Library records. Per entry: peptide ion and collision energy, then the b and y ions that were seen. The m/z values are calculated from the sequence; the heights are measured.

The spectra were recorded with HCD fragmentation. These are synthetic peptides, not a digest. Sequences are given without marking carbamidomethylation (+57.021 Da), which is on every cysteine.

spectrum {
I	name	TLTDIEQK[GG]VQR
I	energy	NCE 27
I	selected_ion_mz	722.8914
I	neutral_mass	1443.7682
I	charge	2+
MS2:
175.119 <36%> [y1]
215.139 <47%> [b2]
303.178 <27%> [y2]
316.187 <12%> [b3]
402.246 <23%> [y3]
431.214 <31%> [b4]
451.246 <3%> [y6^2]
507.788 <12%> [y7^2]
544.298 <12%> [b5]
565.302 <9%> [y8^2]
615.826 <81%> [y9^2]
644.384 <26%> [y4]
672.367 <7%> [y10^2]
673.340 <6%> [b6]
772.442 <49%> [y5]
801.399 <3%> [b7]
901.485 <100%> [y6]
1014.569 <34%> [y7]
1043.537 <9%> [b8]
1129.596 <39%> [y8]
1142.605 <6%> [b9]
1230.644 <73%> [y9]
1270.664 <6%> [b10]
}

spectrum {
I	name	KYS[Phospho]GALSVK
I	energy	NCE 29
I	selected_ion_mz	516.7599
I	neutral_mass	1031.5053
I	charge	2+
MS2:
147.113 <100%> [y1]
246.181 <21%> [y2]
292.166 <34%> [b2]
333.213 <25%> [y3]
446.297 <12%> [y4]
517.334 <34%> [y5]
574.356 <36%> [y6]
587.223 <7%> [b5]
700.307 <6%> [b6]
741.354 <28%> [y7]
787.339 <19%> [b7]
886.407 <15%> [b8]
904.418 <12%> [y8]
}

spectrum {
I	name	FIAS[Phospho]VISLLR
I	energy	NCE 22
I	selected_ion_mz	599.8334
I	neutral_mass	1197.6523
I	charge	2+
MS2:
175.119 <12%> [y1]
261.160 <65%> [b2]
288.203 <13%> [y2]
332.197 <15%> [b3]
401.287 <10%> [y3]
469.757 <18%> [y8^2]
488.319 <54%> [y4]
526.299 <8%> [y9^2]
598.264 <8%> [b5]
601.403 <61%> [y5]
700.472 <11%> [y6]
711.348 <8%> [b6]
867.470 <22%> [y7]
938.507 <100%> [y8]
}